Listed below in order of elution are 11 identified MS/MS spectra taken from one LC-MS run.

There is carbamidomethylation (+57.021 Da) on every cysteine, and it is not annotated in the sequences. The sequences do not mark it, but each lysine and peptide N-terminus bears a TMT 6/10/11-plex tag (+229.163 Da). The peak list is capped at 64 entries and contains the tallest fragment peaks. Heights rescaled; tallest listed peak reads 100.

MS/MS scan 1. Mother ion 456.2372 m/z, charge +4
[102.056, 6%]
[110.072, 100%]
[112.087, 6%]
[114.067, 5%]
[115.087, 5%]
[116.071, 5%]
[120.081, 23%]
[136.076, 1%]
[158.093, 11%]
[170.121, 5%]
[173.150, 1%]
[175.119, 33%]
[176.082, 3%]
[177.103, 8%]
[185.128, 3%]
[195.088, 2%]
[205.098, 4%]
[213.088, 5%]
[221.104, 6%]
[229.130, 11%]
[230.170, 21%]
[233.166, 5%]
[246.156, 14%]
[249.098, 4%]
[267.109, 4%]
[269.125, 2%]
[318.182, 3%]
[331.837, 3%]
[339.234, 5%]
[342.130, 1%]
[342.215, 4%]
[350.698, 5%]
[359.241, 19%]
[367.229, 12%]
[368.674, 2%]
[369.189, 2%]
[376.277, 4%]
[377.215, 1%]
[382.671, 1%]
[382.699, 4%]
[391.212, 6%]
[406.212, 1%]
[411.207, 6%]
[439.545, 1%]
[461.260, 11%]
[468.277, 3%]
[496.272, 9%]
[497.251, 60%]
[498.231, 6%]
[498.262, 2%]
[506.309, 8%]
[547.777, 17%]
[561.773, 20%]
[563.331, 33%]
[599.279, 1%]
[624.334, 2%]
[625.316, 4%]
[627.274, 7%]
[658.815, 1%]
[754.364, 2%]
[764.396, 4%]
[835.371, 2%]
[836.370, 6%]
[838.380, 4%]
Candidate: HEERPDEHGFIAR, probability 0.99
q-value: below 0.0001
Precursor neutral mass: 1820.920 Da
Ion assignments: 175.119 -> y1 | 246.156 -> y2 | 359.241 -> y3 | 506.309 -> y4 | 563.331 -> y5 | 350.698 -> y6^2+ | 367.229 -> b1 | 496.272 -> b2 | 625.316 -> b3 | 391.212 -> b4^2+ | 497.251 -> b6^2+ | 331.837 -> b6^3+ | 561.773 -> b7^2+ | 658.815 -> b9^2+ | 439.545 -> b9^3+ | 158.093 -> y1-NH3 | 229.130 -> y2-NH3 | 342.215 -> y3-NH3 | 406.212 -> y7-H2O^2+ | 764.396 -> b4-NH3 | 382.699 -> b4-NH3^2+ | 339.234 -> a1 | 468.277 -> a2 | 177.103 -> int(GF-CO) | 185.128 -> int(IA) | 195.088 -> int(HG) | 205.098 -> int(GF) | 213.088 -> int(PD) | 249.098 -> int(EH-H2O) | 267.109 -> int(EH) | 318.182 -> int(GFI) | 342.130 -> int(PDE) | 369.189 -> int(RPD) | 498.231 -> int(ERPD) | 102.056 -> imm. E | 110.072 -> imm. H | 112.087 -> imm. R-NH3 | 120.081 -> imm. F | 230.170 -> tag ion

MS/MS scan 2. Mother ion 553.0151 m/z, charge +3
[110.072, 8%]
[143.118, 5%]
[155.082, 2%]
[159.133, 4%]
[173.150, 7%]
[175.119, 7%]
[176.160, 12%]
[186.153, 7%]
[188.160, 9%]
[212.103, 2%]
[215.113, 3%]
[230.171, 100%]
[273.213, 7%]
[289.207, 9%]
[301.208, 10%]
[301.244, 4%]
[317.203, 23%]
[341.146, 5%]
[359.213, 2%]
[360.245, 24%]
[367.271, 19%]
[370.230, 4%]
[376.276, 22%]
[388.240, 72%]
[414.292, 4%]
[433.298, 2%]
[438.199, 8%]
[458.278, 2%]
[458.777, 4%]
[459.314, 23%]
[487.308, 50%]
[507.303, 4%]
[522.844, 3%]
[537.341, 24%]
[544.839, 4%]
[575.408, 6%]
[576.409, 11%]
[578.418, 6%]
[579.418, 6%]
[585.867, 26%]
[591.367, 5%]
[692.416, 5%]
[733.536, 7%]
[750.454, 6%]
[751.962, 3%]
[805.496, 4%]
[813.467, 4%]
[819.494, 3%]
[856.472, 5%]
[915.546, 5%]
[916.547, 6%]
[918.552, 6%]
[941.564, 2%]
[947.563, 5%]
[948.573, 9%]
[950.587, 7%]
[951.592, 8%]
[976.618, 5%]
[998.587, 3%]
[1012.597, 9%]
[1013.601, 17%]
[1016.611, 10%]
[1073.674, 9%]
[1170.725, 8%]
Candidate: SAVPPGADKK, probability 0.99
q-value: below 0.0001
Precursor neutral mass: 1656.023 Da
Ion assignments: 376.276 -> y1 | 733.536 -> y2 | 367.271 -> y2^2+ | 976.618 -> y5 | 1073.674 -> y6 | 537.341 -> y6^2+ | 1170.725 -> y7 | 585.867 -> y7^2+ | 317.203 -> b1 | 388.240 -> b2 | 487.308 -> b3 | 370.230 -> b2-H2O | 289.207 -> a1 | 360.245 -> a2 | 459.314 -> a3 | 155.082 -> int(PG) | 341.146 -> int(PGAD) | 438.199 -> int(PPGAD) | 230.171 -> tag ion

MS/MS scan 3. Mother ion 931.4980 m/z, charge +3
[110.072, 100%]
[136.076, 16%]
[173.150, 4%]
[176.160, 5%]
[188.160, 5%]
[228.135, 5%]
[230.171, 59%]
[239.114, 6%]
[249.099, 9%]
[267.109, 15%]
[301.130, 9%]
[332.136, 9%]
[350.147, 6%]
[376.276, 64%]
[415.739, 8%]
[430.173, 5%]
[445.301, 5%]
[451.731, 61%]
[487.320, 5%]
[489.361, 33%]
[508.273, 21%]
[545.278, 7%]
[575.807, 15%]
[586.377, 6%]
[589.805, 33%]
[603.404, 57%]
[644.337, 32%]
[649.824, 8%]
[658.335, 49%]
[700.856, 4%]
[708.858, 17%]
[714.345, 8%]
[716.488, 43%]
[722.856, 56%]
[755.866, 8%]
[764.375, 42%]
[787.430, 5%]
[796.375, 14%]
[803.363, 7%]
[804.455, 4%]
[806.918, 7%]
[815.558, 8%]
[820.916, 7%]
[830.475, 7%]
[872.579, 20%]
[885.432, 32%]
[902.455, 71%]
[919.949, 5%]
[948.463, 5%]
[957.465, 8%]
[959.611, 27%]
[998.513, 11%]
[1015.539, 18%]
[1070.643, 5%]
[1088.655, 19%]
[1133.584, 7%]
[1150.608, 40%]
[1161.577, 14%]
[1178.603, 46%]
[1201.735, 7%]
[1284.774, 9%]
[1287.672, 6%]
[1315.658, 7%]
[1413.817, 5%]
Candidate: TREGNDLYHEM(+15.99)IESGVINLK, probability 0.99
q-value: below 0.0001
Precursor neutral mass: 2791.472 Da
Ion assignments: 376.276 -> y1 | 489.361 -> y2 | 603.404 -> y3 | 716.488 -> y4 | 815.558 -> y5 | 872.579 -> y6 | 959.611 -> y7 | 1088.655 -> y8 | 1201.735 -> y9 | 487.320 -> b2 | 787.430 -> b5 | 902.455 -> b6 | 451.731 -> b6^2+ | 1015.539 -> b7 | 508.273 -> b7^2+ | 1178.603 -> b8 | 589.805 -> b8^2+ | 1315.658 -> b9 | 658.335 -> b9^2+ | 722.856 -> b10^2+ | 796.375 -> b11^2+ | 586.377 -> y3-NH3 | 1070.643 -> y8-H2O | 1284.774 -> y10-CH4SO | 1413.817 -> y11-CH4SO | 885.432 -> b6-NH3 | 998.513 -> b7-NH3 | 1161.577 -> b8-NH3 | 649.824 -> b9-NH3^2+ | 714.345 -> b10-NH3^2+ | 1150.608 -> a8 | 1287.672 -> a9 | 228.135 -> int(IN) | 239.114 -> int(HE-CO) | 249.099 -> int(HE-H2O) | 267.109 -> int(HE) | 301.130 -> int(YH) | 430.173 -> int(YHE) | 110.072 -> imm. H | 136.076 -> imm. Y | 230.171 -> tag ion

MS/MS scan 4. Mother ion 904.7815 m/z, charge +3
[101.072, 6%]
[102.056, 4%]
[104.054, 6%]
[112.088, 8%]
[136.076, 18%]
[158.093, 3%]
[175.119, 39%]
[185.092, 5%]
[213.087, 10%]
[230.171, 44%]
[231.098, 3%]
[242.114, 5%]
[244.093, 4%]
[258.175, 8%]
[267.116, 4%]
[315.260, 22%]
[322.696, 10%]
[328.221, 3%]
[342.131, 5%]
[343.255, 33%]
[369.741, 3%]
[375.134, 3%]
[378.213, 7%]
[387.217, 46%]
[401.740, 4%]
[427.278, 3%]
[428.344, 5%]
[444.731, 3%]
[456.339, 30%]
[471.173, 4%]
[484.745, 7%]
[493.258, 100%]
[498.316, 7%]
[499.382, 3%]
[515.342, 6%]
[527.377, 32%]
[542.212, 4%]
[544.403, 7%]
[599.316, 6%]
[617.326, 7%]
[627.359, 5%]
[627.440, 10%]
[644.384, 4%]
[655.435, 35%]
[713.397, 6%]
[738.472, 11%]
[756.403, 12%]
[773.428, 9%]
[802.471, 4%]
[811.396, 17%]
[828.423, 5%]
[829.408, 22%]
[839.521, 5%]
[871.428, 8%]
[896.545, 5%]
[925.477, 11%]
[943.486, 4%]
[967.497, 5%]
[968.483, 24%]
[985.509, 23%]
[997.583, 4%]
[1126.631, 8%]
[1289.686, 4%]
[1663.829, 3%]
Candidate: ILAQM(+15.99)TGTEYMQDPDEEALRR, probability 0.98
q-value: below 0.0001
Precursor neutral mass: 2711.323 Da
Ion assignments: 175.119 -> y1 | 515.342 -> y4 | 258.175 -> y4^2+ | 644.384 -> y5 | 322.696 -> y5^2+ | 773.428 -> y6 | 387.217 -> y6^2+ | 444.731 -> y7^2+ | 985.509 -> y8 | 493.258 -> y8^2+ | 343.255 -> b1 | 456.339 -> b2 | 527.377 -> b3 | 655.435 -> b4 | 802.471 -> b5 | 158.093 -> y1-NH3 | 427.278 -> y3-NH3 | 498.316 -> y4-NH3 | 627.359 -> y5-NH3 | 756.403 -> y6-NH3 | 378.213 -> y6-H2O^2+ | 871.428 -> y7-NH3 | 967.497 -> y8-H2O | 968.483 -> y8-NH3 | 484.745 -> y8-NH3^2+ | 738.472 -> b5-CH4SO | 839.521 -> b6-CH4SO | 896.545 -> b7-CH4SO | 997.583 -> b8-CH4SO | 1126.631 -> b9-CH4SO | 1663.829 -> b13-CH4SO | 315.260 -> a1 | 428.344 -> a2 | 499.382 -> a3 | 627.440 -> a4 | 185.092 -> int(DP-CO) | 213.087 -> int(DP) | 231.098 -> int(TE) | 244.093 -> int(QD) | 342.131 -> int(PDE) | 375.134 -> int(MQD) | 471.173 -> int(PDEE) | 542.212 -> int(PDEEA) | 101.072 -> imm. Q | 102.056 -> imm. E | 104.054 -> imm. M | 112.088 -> imm. R-NH3 | 136.076 -> imm. Y | 230.171 -> tag ion

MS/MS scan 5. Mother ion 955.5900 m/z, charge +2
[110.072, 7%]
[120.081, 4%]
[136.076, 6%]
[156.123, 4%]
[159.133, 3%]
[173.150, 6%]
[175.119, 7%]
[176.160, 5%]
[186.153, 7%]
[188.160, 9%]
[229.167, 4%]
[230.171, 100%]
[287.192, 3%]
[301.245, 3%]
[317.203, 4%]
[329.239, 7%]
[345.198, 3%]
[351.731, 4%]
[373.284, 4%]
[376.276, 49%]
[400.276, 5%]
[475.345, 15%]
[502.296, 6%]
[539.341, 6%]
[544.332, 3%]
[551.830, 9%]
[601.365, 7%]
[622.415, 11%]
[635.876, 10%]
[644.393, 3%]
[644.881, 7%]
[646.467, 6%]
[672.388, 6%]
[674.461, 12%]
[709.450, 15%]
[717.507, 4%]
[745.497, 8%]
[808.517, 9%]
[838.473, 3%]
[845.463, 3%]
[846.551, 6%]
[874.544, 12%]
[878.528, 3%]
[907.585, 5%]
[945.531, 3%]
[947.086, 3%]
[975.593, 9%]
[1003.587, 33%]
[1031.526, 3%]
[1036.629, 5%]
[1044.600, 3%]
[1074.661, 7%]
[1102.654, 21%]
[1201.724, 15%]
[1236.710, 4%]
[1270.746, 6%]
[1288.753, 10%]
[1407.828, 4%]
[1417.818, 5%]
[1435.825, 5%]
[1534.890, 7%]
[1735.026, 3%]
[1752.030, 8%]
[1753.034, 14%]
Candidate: SKAEEVVSFVK, probability 0.99
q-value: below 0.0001
Precursor neutral mass: 1909.165 Da
Ion assignments: 376.276 -> y1 | 475.345 -> y2 | 622.415 -> y3 | 709.450 -> y4 | 808.517 -> y5 | 907.585 -> y6 | 1036.629 -> y7 | 1236.710 -> y9 | 317.203 -> b1 | 674.461 -> b2 | 745.497 -> b3 | 874.544 -> b4 | 1003.587 -> b5 | 502.296 -> b5^2+ | 1102.654 -> b6 | 551.830 -> b6^2+ | 1201.724 -> b7 | 601.365 -> b7^2+ | 1288.753 -> b8 | 644.881 -> b8^2+ | 1435.825 -> b9 | 1534.890 -> b10 | 1270.746 -> b8-H2O | 635.876 -> b8-H2O^2+ | 1417.818 -> b9-H2O | 646.467 -> a2 | 717.507 -> a3 | 846.551 -> a4 | 975.593 -> a5 | 1074.661 -> a6 | 1407.828 -> a9 | 120.081 -> imm. F | 230.171 -> tag ion

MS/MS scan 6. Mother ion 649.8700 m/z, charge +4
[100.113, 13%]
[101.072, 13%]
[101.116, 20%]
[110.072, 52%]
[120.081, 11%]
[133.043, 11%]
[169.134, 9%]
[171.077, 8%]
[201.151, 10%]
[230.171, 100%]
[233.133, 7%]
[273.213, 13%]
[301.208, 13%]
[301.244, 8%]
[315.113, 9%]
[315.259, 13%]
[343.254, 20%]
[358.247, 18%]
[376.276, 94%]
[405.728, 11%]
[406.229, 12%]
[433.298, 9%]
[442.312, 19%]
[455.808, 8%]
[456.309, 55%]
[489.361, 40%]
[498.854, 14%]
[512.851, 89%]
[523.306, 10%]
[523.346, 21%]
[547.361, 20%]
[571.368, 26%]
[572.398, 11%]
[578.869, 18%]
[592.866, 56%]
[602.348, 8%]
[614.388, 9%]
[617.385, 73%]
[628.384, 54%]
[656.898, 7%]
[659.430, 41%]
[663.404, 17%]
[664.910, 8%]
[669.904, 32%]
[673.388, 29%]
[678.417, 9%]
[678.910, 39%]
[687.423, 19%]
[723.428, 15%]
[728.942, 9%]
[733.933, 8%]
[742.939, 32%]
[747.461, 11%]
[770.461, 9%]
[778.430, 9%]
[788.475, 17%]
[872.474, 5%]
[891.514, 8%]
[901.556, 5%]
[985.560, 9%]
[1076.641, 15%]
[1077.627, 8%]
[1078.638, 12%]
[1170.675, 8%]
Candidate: AGKPVICATQM(+15.99)LESM(+15.99)IK, probability 0.99
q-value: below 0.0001
Precursor neutral mass: 2595.451 Da
Ion assignments: 376.276 -> y1 | 489.361 -> y2 | 723.428 -> y4 | 301.208 -> b1 | 358.247 -> b3^2+ | 456.309 -> b5^2+ | 512.851 -> b6^2+ | 592.866 -> b7^2+ | 628.384 -> b8^2+ | 678.910 -> b9^2+ | 742.939 -> b10^2+ | 572.398 -> y3-CH4SO | 659.430 -> y4-CH4SO | 788.475 -> y5-CH4SO | 901.556 -> y6-CH4SO | 669.904 -> b9-H2O^2+ | 733.933 -> b10-H2O^2+ | 273.213 -> a1 | 101.072 -> imm. Q | 133.043 -> imm. C(cam) | 230.171 -> tag ion

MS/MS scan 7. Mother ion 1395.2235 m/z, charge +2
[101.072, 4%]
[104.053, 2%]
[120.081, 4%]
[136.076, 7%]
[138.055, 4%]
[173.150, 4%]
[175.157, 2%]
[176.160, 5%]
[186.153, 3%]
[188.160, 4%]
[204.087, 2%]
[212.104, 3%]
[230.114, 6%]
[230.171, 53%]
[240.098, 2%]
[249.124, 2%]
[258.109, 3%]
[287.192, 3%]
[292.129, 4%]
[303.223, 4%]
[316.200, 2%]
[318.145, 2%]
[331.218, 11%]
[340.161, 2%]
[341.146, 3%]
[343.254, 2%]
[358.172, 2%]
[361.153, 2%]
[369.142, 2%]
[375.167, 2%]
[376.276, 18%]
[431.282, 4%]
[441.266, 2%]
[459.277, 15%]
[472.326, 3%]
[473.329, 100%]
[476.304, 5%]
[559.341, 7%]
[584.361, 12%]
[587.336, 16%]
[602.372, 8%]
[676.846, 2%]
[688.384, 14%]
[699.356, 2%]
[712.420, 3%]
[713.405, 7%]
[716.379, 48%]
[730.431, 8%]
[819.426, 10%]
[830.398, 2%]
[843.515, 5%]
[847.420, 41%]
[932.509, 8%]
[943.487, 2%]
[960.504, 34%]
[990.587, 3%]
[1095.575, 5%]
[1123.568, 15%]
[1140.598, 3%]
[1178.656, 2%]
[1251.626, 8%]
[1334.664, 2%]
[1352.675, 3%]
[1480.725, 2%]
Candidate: TQQEMLYQTQMSTFIQEPK, probability 0.99
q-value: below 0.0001
Precursor neutral mass: 2788.432 Da
Ion assignments: 376.276 -> y1 | 473.329 -> y2 | 602.372 -> y3 | 730.431 -> y4 | 843.515 -> y5 | 990.587 -> y6 | 1178.656 -> y8 | 331.218 -> b1 | 459.277 -> b2 | 587.336 -> b3 | 716.379 -> b4 | 847.420 -> b5 | 960.504 -> b6 | 1123.568 -> b7 | 1251.626 -> b8 | 1352.675 -> b9 | 1480.725 -> b10 | 584.361 -> y3-H2O | 712.420 -> y4-H2O | 713.405 -> y4-NH3 | 441.266 -> b2-H2O | 699.356 -> b4-NH3 | 830.398 -> b5-NH3 | 1334.664 -> b9-H2O | 303.223 -> a1 | 431.282 -> a2 | 559.341 -> a3 | 688.384 -> a4 | 819.426 -> a5 | 932.509 -> a6 | 1095.575 -> a7 | 212.104 -> int(QT-H2O) | 230.114 -> int(QT) | 240.098 -> int(QE-H2O) | 249.124 -> int(TF) | 258.109 -> int(QE) | 292.129 -> int(YQ) | 340.161 -> int(QTQ-H2O) | 358.172 -> int(QTQ) | 361.153 -> int(TQM) | 101.072 -> imm. Q | 104.053 -> imm. M | 120.081 -> imm. F | 136.076 -> imm. Y | 230.171 -> tag ion

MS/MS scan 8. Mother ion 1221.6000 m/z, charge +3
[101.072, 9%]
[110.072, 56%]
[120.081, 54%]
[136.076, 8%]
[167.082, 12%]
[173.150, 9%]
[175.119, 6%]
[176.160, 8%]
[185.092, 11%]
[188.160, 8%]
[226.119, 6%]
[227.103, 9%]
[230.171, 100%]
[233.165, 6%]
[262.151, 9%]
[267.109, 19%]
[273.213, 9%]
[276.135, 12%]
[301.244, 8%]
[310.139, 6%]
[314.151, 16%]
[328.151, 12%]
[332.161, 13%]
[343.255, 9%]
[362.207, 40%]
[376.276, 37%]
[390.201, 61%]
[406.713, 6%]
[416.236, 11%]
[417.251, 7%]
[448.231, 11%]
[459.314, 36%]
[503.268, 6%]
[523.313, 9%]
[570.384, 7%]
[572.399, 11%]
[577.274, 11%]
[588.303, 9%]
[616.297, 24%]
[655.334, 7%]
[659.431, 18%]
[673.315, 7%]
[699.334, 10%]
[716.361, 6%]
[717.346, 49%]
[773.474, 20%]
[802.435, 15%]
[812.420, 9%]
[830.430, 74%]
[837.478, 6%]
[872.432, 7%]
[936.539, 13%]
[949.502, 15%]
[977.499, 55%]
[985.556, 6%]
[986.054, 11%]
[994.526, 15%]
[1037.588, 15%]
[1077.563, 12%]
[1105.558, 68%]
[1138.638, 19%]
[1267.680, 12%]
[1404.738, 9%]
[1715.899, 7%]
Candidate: CPETLFQPSFIGMESAGIHETTYNSIM(+15.99)K, probability 0.90
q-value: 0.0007
Precursor neutral mass: 3661.778 Da
Ion assignments: 376.276 -> y1 | 523.313 -> y2 | 837.478 -> y5 | 390.201 -> b1 | 616.297 -> b3 | 717.346 -> b4 | 830.430 -> b5 | 977.499 -> b6 | 1105.558 -> b7 | 459.314 -> y2-CH4SO | 572.399 -> y3-CH4SO | 659.431 -> y4-CH4SO | 773.474 -> y5-CH4SO | 936.539 -> y6-CH4SO | 1037.588 -> y7-CH4SO | 1138.638 -> y8-CH4SO | 1267.680 -> y9-CH4SO | 1404.738 -> y10-CH4SO | 699.334 -> b4-H2O | 812.420 -> b5-H2O | 362.207 -> a1 | 588.303 -> a3 | 802.435 -> a5 | 949.502 -> a6 | 1077.563 -> a7 | 167.082 -> int(PS-H2O) | 185.092 -> int(PS) | 226.119 -> int(QP) | 227.103 -> int(PE) | 267.109 -> int(HE) | 276.135 -> int(FQ) | 310.139 -> int(PET-H2O) | 314.151 -> int(PSF-H2O) | 328.151 -> int(PET) | 332.161 -> int(PSF) | 716.361 -> int(PETLFQ) | 101.072 -> imm. Q | 110.072 -> imm. H | 120.081 -> imm. F | 136.076 -> imm. Y | 230.171 -> tag ion

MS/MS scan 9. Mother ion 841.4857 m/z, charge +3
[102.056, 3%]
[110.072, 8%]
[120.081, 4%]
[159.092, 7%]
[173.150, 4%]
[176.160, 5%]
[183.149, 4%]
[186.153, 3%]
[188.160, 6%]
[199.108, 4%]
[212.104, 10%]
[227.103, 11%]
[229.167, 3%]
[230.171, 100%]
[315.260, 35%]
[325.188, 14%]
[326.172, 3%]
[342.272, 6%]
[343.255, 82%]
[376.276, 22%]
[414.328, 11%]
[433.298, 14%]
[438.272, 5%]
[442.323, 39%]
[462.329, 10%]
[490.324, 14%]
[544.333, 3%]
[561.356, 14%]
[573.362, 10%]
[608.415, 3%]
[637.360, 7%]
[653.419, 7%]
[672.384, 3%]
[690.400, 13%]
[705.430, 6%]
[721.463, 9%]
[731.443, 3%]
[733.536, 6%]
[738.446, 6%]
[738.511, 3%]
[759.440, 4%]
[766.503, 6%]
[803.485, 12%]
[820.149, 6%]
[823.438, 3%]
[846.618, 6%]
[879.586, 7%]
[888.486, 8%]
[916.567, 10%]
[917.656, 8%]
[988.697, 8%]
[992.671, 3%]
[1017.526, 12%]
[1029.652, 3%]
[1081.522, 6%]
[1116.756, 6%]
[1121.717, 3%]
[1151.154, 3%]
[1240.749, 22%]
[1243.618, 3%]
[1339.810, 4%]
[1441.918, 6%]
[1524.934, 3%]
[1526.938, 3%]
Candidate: LFM(+15.99)WEEPEVQAALKK, probability 0.99
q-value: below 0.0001
Precursor neutral mass: 2521.435 Da
Ion assignments: 376.276 -> y1 | 733.536 -> y2 | 846.618 -> y3 | 917.656 -> y4 | 988.697 -> y5 | 1116.756 -> y6 | 608.415 -> y7^2+ | 1441.918 -> y9 | 721.463 -> y9^2+ | 343.255 -> b1 | 490.324 -> b2 | 637.360 -> b3 | 823.438 -> b4 | 1081.522 -> b6 | 573.362 -> b3-CH4SO | 759.440 -> b4-CH4SO | 888.486 -> b5-CH4SO | 1017.526 -> b6-CH4SO | 1243.618 -> b8-CH4SO | 315.260 -> a1 | 462.329 -> a2 | 820.149 -> parent-CH4SO^3+ | 326.172 -> int(PEV) | 102.056 -> imm. E | 120.081 -> imm. F | 159.092 -> imm. W | 230.171 -> tag ion
Probable second peptide in the scan: IVPNILLEQGK (2+), giving 433.298 -> y2 | 442.323 -> b2 | 561.356 -> y3 | 653.419 -> b4 | 690.400 -> y4 | 766.503 -> b5 | 803.485 -> y5 | 879.586 -> b6 | 916.567 -> y6 | 992.671 -> b7 | 1029.652 -> y7 | 1121.717 -> b8 | 1240.749 -> y9 | 1339.810 -> y10

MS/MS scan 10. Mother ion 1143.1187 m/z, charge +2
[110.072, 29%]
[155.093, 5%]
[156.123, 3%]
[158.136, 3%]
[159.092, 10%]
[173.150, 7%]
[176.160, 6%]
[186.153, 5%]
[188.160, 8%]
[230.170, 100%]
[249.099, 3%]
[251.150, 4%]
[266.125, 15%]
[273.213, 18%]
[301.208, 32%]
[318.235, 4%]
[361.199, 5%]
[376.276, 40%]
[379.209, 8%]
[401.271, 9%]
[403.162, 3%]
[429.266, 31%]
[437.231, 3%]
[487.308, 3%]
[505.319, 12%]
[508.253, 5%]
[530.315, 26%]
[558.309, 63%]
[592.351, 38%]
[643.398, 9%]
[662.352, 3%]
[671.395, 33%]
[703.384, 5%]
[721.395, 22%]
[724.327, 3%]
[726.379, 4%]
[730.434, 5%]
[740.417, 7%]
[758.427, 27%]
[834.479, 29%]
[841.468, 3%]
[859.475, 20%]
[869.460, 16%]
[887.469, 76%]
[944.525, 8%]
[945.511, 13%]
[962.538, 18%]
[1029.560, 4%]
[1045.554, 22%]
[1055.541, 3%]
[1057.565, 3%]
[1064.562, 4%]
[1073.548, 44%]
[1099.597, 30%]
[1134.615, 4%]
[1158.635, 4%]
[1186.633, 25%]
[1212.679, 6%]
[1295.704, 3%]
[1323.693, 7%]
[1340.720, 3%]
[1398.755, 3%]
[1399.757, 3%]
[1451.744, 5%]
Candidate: AQELSEWIHQLESEK, probability 0.99
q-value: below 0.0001
Precursor neutral mass: 2284.223 Da
Ion assignments: 376.276 -> y1 | 505.319 -> y2 | 592.351 -> y3 | 721.395 -> y4 | 834.479 -> y5 | 962.538 -> y6 | 1099.597 -> y7 | 1212.679 -> y8 | 1398.755 -> y9 | 301.208 -> b1 | 429.266 -> b2 | 558.309 -> b3 | 671.395 -> b4 | 758.427 -> b5 | 887.469 -> b6 | 1073.548 -> b7 | 1186.633 -> b8 | 1323.693 -> b9 | 662.352 -> b9^2+ | 1451.744 -> b10 | 726.379 -> b10^2+ | 487.308 -> y2-H2O | 703.384 -> y4-H2O | 944.525 -> y6-H2O | 945.511 -> y6-NH3 | 740.417 -> b5-H2O | 869.460 -> b6-H2O | 1055.541 -> b7-H2O | 273.213 -> a1 | 401.271 -> a2 | 530.315 -> a3 | 643.398 -> a4 | 730.434 -> a5 | 859.475 -> a6 | 1045.554 -> a7 | 1158.635 -> a8 | 1295.704 -> a9 | 251.150 -> int(IH) | 266.125 -> int(HQ) | 379.209 -> int(IHQ) | 403.162 -> int(SEW) | 437.231 -> int(WIH) | 508.253 -> int(HQLE) | 110.072 -> imm. H | 159.092 -> imm. W | 230.170 -> tag ion | 1399.757 -> y9 iso1

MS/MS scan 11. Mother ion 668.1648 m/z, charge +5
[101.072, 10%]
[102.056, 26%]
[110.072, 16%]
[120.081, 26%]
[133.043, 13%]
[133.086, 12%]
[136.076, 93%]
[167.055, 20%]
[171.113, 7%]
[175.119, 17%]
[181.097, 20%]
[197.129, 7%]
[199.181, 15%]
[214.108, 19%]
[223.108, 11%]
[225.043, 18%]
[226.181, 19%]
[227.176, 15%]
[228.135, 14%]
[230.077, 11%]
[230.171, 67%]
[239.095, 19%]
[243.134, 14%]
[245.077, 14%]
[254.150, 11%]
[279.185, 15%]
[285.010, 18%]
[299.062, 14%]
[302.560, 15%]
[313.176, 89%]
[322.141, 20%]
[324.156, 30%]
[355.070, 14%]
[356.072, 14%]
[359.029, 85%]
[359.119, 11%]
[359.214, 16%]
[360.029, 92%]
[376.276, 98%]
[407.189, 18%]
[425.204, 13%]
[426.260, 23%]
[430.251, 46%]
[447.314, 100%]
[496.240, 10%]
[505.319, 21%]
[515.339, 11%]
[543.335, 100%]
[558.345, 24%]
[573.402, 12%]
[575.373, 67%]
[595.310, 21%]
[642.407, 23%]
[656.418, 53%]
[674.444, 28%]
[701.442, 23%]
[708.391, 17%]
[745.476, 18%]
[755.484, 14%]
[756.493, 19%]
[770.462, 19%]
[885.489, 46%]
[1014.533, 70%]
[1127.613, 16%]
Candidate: EAILNDEIYCPPETAVLLASYAVQAK, probability 0.99
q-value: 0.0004
Precursor neutral mass: 3335.788 Da
Ion assignments: 376.276 -> y1 | 447.314 -> y2 | 575.373 -> y3 | 674.444 -> y4 | 745.476 -> y5 | 359.214 -> b1 | 430.251 -> b2 | 543.335 -> b3 | 656.418 -> b4 | 770.462 -> b5 | 885.489 -> b6 | 1014.533 -> b7 | 1127.613 -> b8 | 558.345 -> y3-NH3 | 515.339 -> a3 | 171.113 -> int(AV) | 199.181 -> int(IL-CO) | 227.176 -> int(IL) | 228.135 -> int(LN) | 230.077 -> int(ND) | 243.134 -> int(EI) | 245.077 -> int(DE) | 322.141 -> int(ASY) | 324.156 -> int(PPE) | 359.119 -> int(NDE) | 425.204 -> int(PPET) | 496.240 -> int(PPETA) | 595.310 -> int(PPETAV) | 101.072 -> imm. Q | 102.056 -> imm. E | 133.043 -> imm. C(cam) | 136.076 -> imm. Y | 230.171 -> tag ion

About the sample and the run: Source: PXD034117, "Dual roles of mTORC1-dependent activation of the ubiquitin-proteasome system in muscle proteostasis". The sample originates from Mus musculus. Experimental condition: material: skeletal muscle. Enzymatic digestion was performed using trypsin. Data acquired on Q Exactive HF.